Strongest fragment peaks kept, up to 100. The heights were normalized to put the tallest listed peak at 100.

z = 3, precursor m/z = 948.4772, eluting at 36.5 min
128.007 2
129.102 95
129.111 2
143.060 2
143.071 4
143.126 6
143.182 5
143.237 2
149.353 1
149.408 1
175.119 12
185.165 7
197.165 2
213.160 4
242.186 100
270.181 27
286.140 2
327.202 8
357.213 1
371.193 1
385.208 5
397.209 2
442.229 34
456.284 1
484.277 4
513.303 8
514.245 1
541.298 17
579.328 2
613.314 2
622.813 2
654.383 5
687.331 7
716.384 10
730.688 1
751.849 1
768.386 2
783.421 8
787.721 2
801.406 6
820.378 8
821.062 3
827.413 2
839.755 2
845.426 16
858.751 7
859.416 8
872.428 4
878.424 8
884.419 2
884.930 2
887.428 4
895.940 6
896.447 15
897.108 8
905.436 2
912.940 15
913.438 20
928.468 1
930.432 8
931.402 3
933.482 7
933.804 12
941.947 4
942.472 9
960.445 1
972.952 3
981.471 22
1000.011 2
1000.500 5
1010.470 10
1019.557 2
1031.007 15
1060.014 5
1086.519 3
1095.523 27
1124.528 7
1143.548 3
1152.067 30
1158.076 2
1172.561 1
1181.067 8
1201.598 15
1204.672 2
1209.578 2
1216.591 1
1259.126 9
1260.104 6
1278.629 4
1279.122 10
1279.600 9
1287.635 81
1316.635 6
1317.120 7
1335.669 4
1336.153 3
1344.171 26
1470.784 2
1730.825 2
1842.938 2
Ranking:
#1 [Carbamidomethyl]-VLGDVIEVHGKHEERQDEHGFISR, 0.85
#2 another sequence or form, 0.15
PTMs: carbamidomethylation on the N-terminus | Calculated monoisotopic mass: 2842.4111 Da | Precursor error: -0.5 ppm | Neutral mass: 2842.410 Da
Peak identities: a1 at 129.102 | y1 at 175.119 | internal VI-CO at 185.165 | internal VI at 213.160 | a2 at 242.186 | b2 at 270.181 | internal LGD at 286.140 | b3 at 327.202 | internal LGDV at 385.208 | b4 at 442.229 | a5 at 513.303 | b5 at 541.298 | y5 at 579.328 | y10(2+) at 622.813 | b6 at 654.383 | y11(2+) at 687.331 | y6 at 716.384 | y12(2+) at 751.849 | b7 at 783.421 | y13(2+) at 820.378 | y7-H2O at 827.413 | y7 at 845.426 | y22(3+) at 858.751 | y14(2+) at 884.419 | y23(3+) at 896.447 | y15(2+) at 912.940 | y15(2+) iso1 at 913.438 | b16-H2O(2+) at 933.482 | b16(2+) at 942.472 | y8 at 960.445 | y16-NH3(2+) at 972.952 | y16(2+) at 981.471 | b17(2+) at 1000.011 | b9 at 1019.557 | y17(2+) at 1031.007 | y18-H2O(2+) at 1086.519 | y18(2+) at 1095.523 | b19-NH3(2+) at 1124.528 | y19-NH3(2+) at 1143.548 | y19(2+) at 1152.067 | y20(2+) at 1201.598 | b11 at 1204.672 | y21(2+) at 1259.126 | y22-H2O(2+) at 1278.629 | y22-NH3(2+) at 1279.122 | y22(2+) at 1287.635 | y23-NH3(2+) at 1335.669 | y23(2+) at 1344.171 | b13 at 1470.784

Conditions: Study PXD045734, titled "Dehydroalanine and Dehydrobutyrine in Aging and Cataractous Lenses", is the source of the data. The sample under study is from Homo sapiens. Recorded for this sample: material: lens fiber cells; extract: urea-insoluble fraction; lens region: cortex. Cleavage enzyme: trypsin. Spectra were acquired by HCD fragmentation; the instrument was Q Exactive.